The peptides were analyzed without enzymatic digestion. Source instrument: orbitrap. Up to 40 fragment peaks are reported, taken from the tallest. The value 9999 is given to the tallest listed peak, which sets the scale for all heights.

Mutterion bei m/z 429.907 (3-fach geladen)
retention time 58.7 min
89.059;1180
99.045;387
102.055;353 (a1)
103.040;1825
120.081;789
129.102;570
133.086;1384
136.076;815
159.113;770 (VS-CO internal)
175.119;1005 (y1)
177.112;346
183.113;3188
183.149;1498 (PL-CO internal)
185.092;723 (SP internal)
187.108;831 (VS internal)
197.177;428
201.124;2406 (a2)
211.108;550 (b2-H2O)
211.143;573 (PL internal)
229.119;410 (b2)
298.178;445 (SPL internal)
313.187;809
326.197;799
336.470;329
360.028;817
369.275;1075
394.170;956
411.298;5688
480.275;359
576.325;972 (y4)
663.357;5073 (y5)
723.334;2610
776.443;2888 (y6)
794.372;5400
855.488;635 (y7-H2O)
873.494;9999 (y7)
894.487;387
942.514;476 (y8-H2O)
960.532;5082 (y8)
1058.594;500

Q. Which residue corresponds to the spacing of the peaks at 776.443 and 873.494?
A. The match is proline (P): gap 97.051, residue mass 97.053.

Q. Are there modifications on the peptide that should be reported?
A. None.

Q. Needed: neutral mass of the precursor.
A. It is 1286.699 Da, since (m/z − 1.00728) × 3 gives that value.

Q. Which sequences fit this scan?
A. EVVSPLSSWKR
Reliability: confident

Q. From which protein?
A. GPI-anchor transamidase component PIGU (PIGU, Q9H490), residues 33 to 43.

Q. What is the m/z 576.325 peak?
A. m/z 576.325 is y4: the last 4 residues (SWKR), charge 1+.

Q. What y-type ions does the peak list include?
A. y1, y4, y5, y6, y7 and y8.

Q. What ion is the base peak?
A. For m/z 873.494, the assignment is y7: the last 7 residues (PLSSWKR), charge 1+.